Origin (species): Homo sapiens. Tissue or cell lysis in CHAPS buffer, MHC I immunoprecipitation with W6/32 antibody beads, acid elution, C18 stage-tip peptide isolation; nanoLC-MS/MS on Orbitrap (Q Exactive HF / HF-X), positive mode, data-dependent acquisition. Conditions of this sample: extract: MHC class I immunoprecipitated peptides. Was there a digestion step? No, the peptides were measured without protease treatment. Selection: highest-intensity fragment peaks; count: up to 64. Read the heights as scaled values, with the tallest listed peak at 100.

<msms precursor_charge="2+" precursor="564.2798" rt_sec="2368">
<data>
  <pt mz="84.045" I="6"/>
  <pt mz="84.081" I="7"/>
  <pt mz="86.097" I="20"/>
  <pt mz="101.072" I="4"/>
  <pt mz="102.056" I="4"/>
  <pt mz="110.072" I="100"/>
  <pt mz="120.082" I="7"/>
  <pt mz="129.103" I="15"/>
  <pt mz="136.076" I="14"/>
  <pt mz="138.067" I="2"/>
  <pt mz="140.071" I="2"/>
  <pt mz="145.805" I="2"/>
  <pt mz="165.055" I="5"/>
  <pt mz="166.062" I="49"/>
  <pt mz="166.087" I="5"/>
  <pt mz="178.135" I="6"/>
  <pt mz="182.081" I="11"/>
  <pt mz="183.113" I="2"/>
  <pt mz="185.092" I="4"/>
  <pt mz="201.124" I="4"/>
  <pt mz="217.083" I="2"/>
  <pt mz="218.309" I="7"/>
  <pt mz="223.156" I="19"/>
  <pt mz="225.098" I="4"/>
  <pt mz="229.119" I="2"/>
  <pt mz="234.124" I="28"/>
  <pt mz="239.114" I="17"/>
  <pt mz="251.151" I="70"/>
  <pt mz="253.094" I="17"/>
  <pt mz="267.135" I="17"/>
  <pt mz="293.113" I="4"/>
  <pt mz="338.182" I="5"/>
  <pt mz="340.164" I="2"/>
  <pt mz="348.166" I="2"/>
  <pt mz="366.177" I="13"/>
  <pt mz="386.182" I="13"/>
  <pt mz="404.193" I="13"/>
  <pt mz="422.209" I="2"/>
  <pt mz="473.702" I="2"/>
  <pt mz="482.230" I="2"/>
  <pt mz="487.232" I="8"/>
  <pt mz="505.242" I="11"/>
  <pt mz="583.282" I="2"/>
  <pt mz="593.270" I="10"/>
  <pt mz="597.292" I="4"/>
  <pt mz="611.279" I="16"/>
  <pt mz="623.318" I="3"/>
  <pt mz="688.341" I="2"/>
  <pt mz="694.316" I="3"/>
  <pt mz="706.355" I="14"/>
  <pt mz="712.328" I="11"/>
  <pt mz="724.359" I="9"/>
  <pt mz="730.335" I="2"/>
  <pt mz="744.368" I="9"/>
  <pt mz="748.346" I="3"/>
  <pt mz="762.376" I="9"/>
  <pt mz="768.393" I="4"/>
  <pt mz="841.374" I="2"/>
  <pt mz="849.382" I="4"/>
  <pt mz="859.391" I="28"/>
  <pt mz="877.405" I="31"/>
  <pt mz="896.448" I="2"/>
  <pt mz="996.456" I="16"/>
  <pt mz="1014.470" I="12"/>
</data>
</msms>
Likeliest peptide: IHDGTVTHTF
Assignment confidence: almost certain, 99%
Molecular formula: C50H74N14O16; Theoretical neutral mass: 1126.5407 Da; Precursor mass error: +3.8 ppm; Share of listed intensity explained: 67%; From protein: Ribosomal protein S6 kinase beta-1 (RPS6KB1, P23443); Position in protein: 244-253; Species: Homo sapiens; Observed mass: 1126.545 Da
Interpreted peaks: 86.10 is imm. L/I, 110.07 is imm. H, 120.08 is imm. F, 166.09 is y1, 183.11 is internal TV-H2O, 201.12 is internal TV, 223.16 is a2, 225.10 is internal HD-CO, 239.11 is internal TH, 251.15 is b2, 253.09 is internal HD, 267.14 is y2, 338.18 is a3, 340.16 is internal THT, 348.17 is b3-H2O, 366.18 is b3, 386.18 is y3-H2O, 404.19 is y3, 422.21 is b8-H2O^2+, 487.23 is y4-H2O, 505.24 is y4, 623.32 is b6, 706.36 is b7-H2O, 724.36 is b7, 744.37 is y7-H2O, 762.38 is y7, 859.39 is y8-H2O, 877.41 is y8, 996.46 is y9-H2O, 1014.47 is y9